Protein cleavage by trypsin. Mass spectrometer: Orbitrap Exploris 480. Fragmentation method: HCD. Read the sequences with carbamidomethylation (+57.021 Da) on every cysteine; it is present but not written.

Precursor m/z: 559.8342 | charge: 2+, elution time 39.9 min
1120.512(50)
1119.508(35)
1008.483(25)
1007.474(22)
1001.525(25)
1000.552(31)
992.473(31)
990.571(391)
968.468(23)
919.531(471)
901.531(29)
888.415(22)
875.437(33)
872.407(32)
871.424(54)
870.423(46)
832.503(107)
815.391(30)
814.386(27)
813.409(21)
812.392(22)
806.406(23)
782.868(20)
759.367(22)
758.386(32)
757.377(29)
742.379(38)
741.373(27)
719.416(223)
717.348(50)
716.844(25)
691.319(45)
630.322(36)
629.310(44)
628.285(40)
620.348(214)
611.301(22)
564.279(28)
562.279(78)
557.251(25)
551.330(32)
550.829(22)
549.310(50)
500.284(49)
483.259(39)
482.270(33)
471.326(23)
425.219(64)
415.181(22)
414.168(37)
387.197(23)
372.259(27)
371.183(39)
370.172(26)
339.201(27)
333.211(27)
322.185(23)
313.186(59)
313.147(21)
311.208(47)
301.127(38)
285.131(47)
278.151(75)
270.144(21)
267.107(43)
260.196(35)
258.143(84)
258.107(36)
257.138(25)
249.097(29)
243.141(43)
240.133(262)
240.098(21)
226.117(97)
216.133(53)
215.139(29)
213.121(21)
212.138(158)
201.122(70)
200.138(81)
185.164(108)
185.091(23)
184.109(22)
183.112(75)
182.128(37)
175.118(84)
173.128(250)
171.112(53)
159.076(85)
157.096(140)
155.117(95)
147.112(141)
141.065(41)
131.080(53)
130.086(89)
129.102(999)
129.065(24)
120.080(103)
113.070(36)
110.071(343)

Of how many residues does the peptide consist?
The peptide is 10 residues long.

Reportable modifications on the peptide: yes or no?
No reportable modification.

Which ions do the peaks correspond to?
120.080: imm(F), 175.118: y1, 182.128: b2-H2O, 183.112: b2-NH3, 200.138: b2, 270.144: b3-NH3, 322.185: y2, 549.310: y4, 550.829: p-H2O++, 620.348: y5, 719.416: y6, 832.503: y7, 919.531: y8, 990.571: y9

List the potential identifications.
KASLVANLFR (0.99)
Probably co-isolated: VGTVIGSNKLEQMPSKEDAIEHFMK, charge 5, m/z 558.48; its peaks: 147.112: y1, 157.096: b2, 258.143: b3, 278.151: y2, 425.219: y3, 562.279: y4, 691.319: y5, 875.437: y7, 1119.508: y9